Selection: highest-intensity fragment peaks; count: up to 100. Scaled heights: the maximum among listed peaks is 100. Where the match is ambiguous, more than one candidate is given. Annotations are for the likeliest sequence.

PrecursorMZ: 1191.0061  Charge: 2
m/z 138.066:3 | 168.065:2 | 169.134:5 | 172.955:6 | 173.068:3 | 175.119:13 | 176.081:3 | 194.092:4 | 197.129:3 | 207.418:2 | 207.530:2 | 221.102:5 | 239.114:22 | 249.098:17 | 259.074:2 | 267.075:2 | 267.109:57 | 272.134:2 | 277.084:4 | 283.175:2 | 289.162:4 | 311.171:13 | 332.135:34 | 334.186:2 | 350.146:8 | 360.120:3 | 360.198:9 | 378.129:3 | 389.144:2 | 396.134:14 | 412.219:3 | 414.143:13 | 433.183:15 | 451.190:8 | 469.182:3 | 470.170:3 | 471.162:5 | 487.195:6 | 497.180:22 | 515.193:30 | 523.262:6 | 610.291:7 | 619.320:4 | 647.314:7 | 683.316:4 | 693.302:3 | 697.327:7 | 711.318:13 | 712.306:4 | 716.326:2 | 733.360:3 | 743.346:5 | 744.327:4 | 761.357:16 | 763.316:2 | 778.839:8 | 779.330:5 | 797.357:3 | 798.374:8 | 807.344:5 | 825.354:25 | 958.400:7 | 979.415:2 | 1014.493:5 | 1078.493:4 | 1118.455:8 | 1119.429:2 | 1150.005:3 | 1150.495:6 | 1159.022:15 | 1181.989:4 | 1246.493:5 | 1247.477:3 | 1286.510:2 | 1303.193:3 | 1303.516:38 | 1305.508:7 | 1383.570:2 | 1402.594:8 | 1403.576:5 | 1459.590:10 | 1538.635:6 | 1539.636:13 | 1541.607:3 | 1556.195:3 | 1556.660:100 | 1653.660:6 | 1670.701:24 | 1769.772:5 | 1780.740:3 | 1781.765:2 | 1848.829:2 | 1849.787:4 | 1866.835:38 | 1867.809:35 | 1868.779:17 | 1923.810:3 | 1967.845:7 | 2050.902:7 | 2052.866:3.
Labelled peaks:
  175.12 y1 +R
  289.16 y2 +N
  360.20 y3 +A
  523.26 y4 +Y
  610.29 y5 +S
  697.33 y6 +S
  798.37 y7 +T
  958.40 y8 +C[Carbamidomethyl]
  1246.49 y10 +QC[Carbamidomethyl]
  1303.52 y11 +G
  1402.59 y12 +V
  1459.59 y13 +G
  1556.66 y14 +P
  778.84 y14^2
  1670.70 y15 +N
  1769.77 y16 +V
  1866.84 y17 +P
  1967.85 y18 +T
  267.11 b2 +HE
  414.14 b3 +M[Oxidation]
  515.19 b4 +T
  711.32 b6 +PV
  825.35 b7 +N
  979.42 b9 +PG
  1078.49 b10 +V
  712.31 b13^2 +GQC[Carbamidomethyl]
  272.13 y2-NH3
  1538.64 y14-H2O
  1539.64 y14-NH3
  1653.66 y15-NH3
  1848.83 y17-H2O
  1849.79 y17-NH3
  2050.90 y19-CH4SO
  249.10 b2-H2O
  350.15 b3-CH4SO
  396.13 b3-H2O
  451.19 b4-CH4SO
  497.18 b4-H2O
  647.31 b6-CH4SO
  693.30 b6-H2O
  761.36 b7-CH4SO
  807.34 b7-H2O
  1014.49 b10-CH4SO
  239.11 a2
  487.20 a4
  683.32 a6
  797.36 a7
  1181.99 precursor-H2O^2
  169.13 internal-PV-CO
  197.13 internal-PV
  259.07 internal-EM[Oxidation]-H2O
  277.08 internal-EM[Oxidation]
  311.17 internal-PVN
  412.22 internal-TPVN
Suggested sequence: HEM[Oxidation]TPVNPGVGQC[Carbamidomethyl]C[Carbamidomethyl]TSSYANR - very high
Elemental formula: C95H149N31O35S3
Calculated monoisotopic mass: 2379.9994 Da
Bonds covered: 18 of 20
Protein: Alpha-fetoprotein (AFP, P02771)

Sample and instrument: The sample was taken from Homo sapiens. Conditions of this sample: material: cord blood serum; clinical group: HLA-conferred type 1 diabetes risk; time: birth. Proteins were proteolysed with trypsin. The instrument in this experiment was Q Exactive HF; ions were fragmented by HCD.